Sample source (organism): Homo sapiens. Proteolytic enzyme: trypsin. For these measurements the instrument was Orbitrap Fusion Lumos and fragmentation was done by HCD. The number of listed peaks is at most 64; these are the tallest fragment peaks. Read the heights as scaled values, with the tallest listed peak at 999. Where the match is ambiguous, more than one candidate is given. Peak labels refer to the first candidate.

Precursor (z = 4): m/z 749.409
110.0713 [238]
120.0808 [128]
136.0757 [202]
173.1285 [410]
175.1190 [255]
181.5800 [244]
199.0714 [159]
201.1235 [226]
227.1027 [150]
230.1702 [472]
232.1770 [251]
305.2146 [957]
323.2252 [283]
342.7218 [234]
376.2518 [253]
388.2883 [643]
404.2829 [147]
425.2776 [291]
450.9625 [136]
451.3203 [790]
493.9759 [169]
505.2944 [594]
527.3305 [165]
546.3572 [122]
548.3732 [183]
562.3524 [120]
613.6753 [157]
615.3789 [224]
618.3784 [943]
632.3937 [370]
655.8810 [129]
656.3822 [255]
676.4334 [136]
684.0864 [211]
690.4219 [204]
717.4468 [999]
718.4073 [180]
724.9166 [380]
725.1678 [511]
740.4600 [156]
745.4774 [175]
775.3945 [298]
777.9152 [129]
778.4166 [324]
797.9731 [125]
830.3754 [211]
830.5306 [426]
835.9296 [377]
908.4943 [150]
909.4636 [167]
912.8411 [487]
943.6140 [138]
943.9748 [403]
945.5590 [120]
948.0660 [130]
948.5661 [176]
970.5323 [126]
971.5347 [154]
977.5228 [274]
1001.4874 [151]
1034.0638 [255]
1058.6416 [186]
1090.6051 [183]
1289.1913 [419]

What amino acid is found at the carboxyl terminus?
Lysine, symbol K.

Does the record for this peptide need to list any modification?
Yes: a TMTpro tag on the N-terminus, a TMTpro tag on K12, phosphorylation on S13 and a TMTpro tag on K17.

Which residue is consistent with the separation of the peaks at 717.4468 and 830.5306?
The spacing comes out at 113.0838. That corresponds to leucine or isoleucine (L/I), residue mass 113.0841.

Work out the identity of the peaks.
451.3203: y(1)
425.2776: y(4)^2
376.2518: b(1)
505.2944: b(2)
618.3784: b(3)
717.4468: b(4)
830.5306: b(5)
943.6140: b(6)
1058.6416: b(7)
562.3524: y(2)-H2O
740.4600: y(7)-H3PO4^2
797.9731: y(8)-H3PO4^2
977.5228: y(11)-H3PO4^2
1034.0638: y(12)-H3PO4^2
1090.6051: y(13)-H3PO4^2
305.2146: intact tag

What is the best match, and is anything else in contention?
[TMTpro]-AELVLIDEDDEK[TMTpro]S[Phospho]LREK[TMTpro] (99%)

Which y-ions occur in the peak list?
y1 and y4.